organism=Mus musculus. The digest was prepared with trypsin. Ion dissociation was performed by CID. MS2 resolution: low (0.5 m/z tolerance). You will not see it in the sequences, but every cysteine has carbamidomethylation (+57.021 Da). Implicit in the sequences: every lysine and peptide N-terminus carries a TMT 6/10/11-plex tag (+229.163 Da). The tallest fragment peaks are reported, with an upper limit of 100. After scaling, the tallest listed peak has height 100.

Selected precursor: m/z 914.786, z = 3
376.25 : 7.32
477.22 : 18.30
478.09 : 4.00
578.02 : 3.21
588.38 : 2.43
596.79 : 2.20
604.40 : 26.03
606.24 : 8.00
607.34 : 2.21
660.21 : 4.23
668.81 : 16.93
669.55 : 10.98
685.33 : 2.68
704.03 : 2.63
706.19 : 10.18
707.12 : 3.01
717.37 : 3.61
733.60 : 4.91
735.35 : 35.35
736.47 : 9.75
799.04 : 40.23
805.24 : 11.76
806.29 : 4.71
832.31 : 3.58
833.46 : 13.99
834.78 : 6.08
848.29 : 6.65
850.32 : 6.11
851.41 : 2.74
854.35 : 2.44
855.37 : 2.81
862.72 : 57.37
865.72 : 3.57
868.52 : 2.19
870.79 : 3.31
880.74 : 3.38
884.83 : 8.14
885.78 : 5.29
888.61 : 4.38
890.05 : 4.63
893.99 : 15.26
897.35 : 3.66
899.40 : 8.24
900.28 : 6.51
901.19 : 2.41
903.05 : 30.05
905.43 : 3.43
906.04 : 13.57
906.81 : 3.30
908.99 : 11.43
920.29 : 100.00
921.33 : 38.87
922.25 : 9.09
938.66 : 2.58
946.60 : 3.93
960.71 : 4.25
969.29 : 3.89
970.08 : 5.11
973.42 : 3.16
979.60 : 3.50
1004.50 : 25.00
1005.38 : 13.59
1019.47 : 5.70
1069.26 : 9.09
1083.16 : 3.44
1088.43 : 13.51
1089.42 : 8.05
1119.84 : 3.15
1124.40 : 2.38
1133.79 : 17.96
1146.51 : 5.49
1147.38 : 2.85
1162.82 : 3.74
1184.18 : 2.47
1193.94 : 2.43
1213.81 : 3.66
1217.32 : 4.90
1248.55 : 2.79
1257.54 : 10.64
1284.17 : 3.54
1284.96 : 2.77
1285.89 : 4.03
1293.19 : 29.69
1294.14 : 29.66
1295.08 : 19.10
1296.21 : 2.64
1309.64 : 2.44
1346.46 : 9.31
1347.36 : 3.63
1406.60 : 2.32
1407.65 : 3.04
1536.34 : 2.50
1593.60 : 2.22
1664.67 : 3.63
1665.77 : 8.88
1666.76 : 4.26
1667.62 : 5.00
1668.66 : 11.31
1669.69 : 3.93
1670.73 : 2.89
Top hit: SCTQVDPEMEEKDEETK, 0.99
Formula: C105[13C]12H191N24[15N]3O43S2
Calculated mass: 2741.3344 Da
Intensity explained: 49%
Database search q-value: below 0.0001
Protein match: Fibronectin type-III domain-containing protein 3A (Fndc3a, Q8BX90)
Location: 244-260
Taxon: Mus musculus
Labelled peaks: 376.25 -> y1; 477.22 -> y2; 478.09 -> y2 isotope; 604.40 -> y6++; 606.24 -> y3; 607.34 -> y3 isotope; 668.81 -> y7++; 706.19 -> b4; 707.12 -> b4 isotope; 717.37 -> y4-H2O; 735.35 -> y4; 736.47 -> y4 isotope; 799.04 -> y9++; 805.24 -> b5; 806.29 -> b5 isotope; 832.31 -> y5-H2O; 850.32 -> y5; 851.41 -> y5 isotope; 903.05 -> y11-H2O++; 908.99 -> p-H2O+++; 920.29 -> b6; 921.33 -> b6 isotope; 969.29 -> y12++; 1004.50 -> b13++; 1069.26 -> b14++; 1083.16 -> y14++; 1133.79 -> y15++ or b15++; 1146.51 -> b8; 1147.38 -> b8 isotope; 1406.60 -> b10